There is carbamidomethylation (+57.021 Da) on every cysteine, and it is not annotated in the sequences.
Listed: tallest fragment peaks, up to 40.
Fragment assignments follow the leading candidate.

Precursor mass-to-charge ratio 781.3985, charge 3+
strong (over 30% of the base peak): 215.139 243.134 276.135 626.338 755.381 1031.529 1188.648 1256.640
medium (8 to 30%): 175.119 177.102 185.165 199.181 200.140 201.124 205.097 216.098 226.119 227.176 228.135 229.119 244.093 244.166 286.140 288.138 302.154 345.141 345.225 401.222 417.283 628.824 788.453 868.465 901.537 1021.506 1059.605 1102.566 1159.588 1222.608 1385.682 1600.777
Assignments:
- 175.119: y1 +R
- 345.225: y3 +GI
- 626.338: y6 +GSH
- 755.381: y7 +E
- 868.465: y8 +I
- 1031.529: y9 +Y
- 1102.566: y10 +A
- 1159.588: y11 +G
- 1256.640: y12 +P
- 628.824: y12^2+
- 1385.682: y13 +E
- 1600.777: y15 +TN
- 243.134: b2 +LE
- 1222.608: b12-H2O
- 215.139: a2
- 201.124: int VT
- 216.098: int TN
- 226.119: int PGA
- 229.119: int EV
- 244.093: int NE
- 286.140: int EVG
- 288.138: int VGM
- 302.154: int GMI
- 345.141: int TNE
- 401.222: int VGMI
Ranking:
- LEVGMIVTNEPGAYIEGSHGIR (very strong)
Bond coverage: 12 of 21 | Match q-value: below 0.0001 | Organism: Fusobacterium nucleatum

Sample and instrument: Taxonomy: Fusobacterium nucleatum subsp. nucleatum ATCC 23726. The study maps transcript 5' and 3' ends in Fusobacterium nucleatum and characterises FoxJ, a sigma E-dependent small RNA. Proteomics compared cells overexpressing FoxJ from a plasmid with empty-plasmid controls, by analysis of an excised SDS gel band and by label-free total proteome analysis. The sample: strain: ATCC 23726; material: cells; genome: NZ_CP028109.1. Digestion was done with trypsin. Fragment spectra were generated by HCD and measured on Orbitrap Fusion.